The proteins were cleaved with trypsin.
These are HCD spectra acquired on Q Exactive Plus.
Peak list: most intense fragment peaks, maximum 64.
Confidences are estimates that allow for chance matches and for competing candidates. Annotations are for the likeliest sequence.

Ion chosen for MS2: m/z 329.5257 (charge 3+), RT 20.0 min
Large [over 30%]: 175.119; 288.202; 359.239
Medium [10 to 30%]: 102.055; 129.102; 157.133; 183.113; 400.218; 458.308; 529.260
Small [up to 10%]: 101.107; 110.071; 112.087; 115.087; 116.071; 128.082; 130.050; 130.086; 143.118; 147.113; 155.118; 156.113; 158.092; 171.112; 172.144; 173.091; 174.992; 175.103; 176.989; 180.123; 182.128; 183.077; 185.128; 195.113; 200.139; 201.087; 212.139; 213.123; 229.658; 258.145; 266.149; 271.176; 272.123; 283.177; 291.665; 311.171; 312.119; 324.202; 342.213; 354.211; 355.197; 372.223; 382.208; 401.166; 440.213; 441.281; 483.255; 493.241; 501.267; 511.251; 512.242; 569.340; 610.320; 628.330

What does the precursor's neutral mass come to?
Take the m/z, subtract 1.00728, multiply what remains by 3, and you get 985.555 Da.

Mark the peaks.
{"175.119": "y1+", "288.202": "y2+", "359.239": "y3+", "180.123": "y3++", "458.308": "y4+", "229.658": "y4++", "200.139": "b2+", "400.218": "b4+", "529.260": "b5+", "628.330": "b6+", "158.092": "y1-NH3+", "271.176": "y2-NH3+", "342.213": "y3-NH3+", "441.281": "y4-NH3+", "569.340": "y5-H2O+", "182.128": "b2-H2O+", "183.113": "b2-NH3+", "311.171": "b3-H2O+", "382.208": "b4-H2O+", "511.251": "b5-H2O+", "610.320": "b6-H2O+", "101.107": "a1+", "172.144": "a2+", "372.223": "a4+", "501.267": "a5+", "143.118": "int VA-CO", "157.133": "int AI-CO", "171.112": "int VA", "173.091": "int AE-CO", "183.077": "int AE-H2O", "185.128": "int AI", "201.087": "int AE", "272.123": "int AEA", "401.166": "int AEAE", "102.055": "imm(E)", "112.087": "imm(R-NH3)"}

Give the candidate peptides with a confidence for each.
KAEAEVAIR
Chance of being right: 99%
Close rivals: none close

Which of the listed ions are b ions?
b2, b4, b5 and b6.

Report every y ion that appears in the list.
y1, y2, y3 and y4.

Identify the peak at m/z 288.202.
m/z 288.202 is y2+: the last 2 residues (IR), charge 1+.

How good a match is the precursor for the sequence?
Expected m/z 329.5258; deviation -0.4 ppm.